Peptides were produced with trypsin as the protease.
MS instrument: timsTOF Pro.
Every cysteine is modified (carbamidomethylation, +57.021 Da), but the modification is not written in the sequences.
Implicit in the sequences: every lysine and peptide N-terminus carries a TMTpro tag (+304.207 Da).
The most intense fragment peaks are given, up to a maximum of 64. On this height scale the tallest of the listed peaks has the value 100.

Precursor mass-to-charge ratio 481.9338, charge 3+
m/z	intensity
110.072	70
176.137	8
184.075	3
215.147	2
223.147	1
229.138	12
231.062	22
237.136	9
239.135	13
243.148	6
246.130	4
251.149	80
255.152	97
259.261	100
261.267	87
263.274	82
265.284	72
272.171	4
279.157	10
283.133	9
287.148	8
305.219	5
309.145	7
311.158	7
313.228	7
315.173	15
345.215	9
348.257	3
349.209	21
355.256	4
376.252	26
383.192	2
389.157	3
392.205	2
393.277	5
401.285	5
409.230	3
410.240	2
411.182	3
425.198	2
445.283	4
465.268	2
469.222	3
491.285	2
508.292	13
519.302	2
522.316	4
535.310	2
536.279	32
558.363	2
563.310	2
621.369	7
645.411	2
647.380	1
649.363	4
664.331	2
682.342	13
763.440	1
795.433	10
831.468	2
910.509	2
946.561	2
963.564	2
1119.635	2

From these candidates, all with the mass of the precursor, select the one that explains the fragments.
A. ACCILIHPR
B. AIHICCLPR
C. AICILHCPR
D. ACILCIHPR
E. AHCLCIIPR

The answer is D. Matched b and y ion counts: 5 for A, 2 for B, 5 for C, 8 for D and 2 for E.

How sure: high, 99%
Assignments: 110.072 imm H, 272.171 y2, 348.257 a1, 376.252 b1, 392.205 y3-NH3, 409.230 y3, 411.182 int(CIH), 508.292 a2, 522.316 y4, 536.279 b2, 621.369 a3, 649.363 b3, 682.342 y5, 795.433 y6